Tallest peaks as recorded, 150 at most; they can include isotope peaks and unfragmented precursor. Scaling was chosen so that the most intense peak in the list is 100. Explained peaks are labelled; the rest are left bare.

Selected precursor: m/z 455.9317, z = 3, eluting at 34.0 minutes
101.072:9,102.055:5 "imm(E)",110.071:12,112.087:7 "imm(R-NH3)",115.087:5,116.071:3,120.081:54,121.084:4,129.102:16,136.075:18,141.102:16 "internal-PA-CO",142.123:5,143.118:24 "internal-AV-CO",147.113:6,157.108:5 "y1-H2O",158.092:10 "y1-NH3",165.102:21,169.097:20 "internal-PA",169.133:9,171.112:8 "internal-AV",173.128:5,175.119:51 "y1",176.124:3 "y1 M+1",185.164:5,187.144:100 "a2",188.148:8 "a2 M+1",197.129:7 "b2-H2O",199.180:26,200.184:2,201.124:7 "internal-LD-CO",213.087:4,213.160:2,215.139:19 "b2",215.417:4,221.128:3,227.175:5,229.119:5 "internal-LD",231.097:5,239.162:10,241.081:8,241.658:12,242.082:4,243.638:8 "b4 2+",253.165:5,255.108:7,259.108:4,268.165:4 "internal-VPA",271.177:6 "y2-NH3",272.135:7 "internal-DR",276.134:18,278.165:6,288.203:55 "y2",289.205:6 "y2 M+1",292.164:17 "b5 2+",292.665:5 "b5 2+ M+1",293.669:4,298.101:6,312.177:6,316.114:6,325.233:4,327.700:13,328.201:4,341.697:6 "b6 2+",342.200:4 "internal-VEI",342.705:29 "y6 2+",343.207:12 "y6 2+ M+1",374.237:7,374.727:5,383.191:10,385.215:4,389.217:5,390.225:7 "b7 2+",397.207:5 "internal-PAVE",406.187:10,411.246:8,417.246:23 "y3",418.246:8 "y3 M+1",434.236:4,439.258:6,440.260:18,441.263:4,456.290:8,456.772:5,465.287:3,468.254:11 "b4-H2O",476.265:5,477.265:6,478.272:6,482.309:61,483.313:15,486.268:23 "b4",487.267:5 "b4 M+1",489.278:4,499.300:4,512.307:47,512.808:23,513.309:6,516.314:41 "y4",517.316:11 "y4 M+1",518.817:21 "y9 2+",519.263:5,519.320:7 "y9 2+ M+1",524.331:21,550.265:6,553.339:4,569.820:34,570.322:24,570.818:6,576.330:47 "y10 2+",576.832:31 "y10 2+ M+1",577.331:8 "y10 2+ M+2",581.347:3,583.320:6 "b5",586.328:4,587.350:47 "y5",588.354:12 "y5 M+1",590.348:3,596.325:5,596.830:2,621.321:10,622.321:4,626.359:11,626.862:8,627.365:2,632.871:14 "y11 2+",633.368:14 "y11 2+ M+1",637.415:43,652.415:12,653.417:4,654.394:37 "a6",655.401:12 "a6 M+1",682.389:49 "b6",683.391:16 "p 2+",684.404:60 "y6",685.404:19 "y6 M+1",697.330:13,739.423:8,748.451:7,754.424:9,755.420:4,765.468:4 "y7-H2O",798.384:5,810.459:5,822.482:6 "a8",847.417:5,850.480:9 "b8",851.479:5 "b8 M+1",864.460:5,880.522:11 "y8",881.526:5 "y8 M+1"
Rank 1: TLDRPVPAVEIR
Est. probability: 99%
PTMs: none | Elemental formula: C60H104N18O18 | Precursor error: -3.2 ppm | Bond coverage: 11 of 11 | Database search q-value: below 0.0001 | Residues whose order the peaks leave open: none

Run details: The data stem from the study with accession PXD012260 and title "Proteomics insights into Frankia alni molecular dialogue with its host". Species sampled: Frankia alni ACN14a. Sample conditions: strain: ACN14a. Digest: trypsin. Acquisition was done on Q Exactive.